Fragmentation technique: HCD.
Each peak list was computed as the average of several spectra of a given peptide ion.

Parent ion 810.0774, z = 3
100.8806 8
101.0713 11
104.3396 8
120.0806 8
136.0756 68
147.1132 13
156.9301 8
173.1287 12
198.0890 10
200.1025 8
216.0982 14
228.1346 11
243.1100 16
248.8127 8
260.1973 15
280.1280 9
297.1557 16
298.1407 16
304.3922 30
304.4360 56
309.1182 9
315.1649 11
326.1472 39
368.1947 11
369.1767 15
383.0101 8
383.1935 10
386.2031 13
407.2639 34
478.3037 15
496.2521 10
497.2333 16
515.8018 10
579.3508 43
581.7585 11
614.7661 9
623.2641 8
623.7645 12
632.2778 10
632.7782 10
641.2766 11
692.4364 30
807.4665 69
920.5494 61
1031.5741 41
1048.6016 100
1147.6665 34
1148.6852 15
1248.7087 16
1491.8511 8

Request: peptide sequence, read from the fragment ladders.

Since the precursor at m/z 810.0774 has charge 3+, its neutral mass is 2427.210 Da.

y fragments, read from the C-terminus, starting with one water and one proton (19.018):
y1 147.1132: +128.0954 = K
y2 260.1973: +113.0841 = L/I
y3 407.2639: +147.0666 = F
y4 478.3037: +71.0398 = A
y5 579.3508: +101.0471 = T
y6 692.4364: +113.0856 = L/I
y7 807.4665: +115.0301 = D
y8 920.5494: +113.0829 = L/I
y9 1048.6016: +128.0522 = Q
y10 1147.6665: +99.0649 = V
y11 1248.7087: +101.0422 = T
The gap from the last y ion to the whole peptide (MH+) is 1179.51, which corresponds to an unassigned stretch

b series, N-terminal end first, starting from the mass of a proton (1.007):
b2 216.0982: +215.0909 = possibly N + T, or Q + S
b3 315.1649: +99.0667 = V
b4 386.2031: +71.0382 = A

The complement of y 1248.7087 lies 794.31 from b 386.2031: an unassigned stretch

So far the sequence reads [215.0909]VA[794.31]TVQLDLTAFLK, with masses in place of the unread parts. I and L are not distinguished.

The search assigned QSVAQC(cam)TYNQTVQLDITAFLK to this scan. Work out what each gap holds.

Gap 215.0909 -> QS (215.091)
Gap 794.31 -> QC(cam)TYNQ (794.302)
Whole peptide: calculated 2427.210 Da, measured 2427.210.

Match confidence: 0.99
Annotation:
147.1132,y1
260.1973,y2
407.2639,y3
478.3037,y4
579.3508,y5
692.4364,y6
807.4665,y7
920.5494,y8
1048.6016,y9
1147.6665,y10
1248.7087,y11
216.0982,b2
315.1649,b3
386.2031,b4
1031.5741,y9-NH3
515.8018,y9-H2O²⁺
198.0890,b2-H2O
297.1557,b3-H2O
298.1407,b3-NH3
368.1947,b4-H2O
369.1767,b4-NH3
496.2521,b5-H2O
497.2333,b5-NH3
101.0713,a1
200.1025,int AQ
228.1346,int VQ
243.1100,int NQ
120.0806,F immonium
136.0756,Y immonium
1148.6852,y10 M+1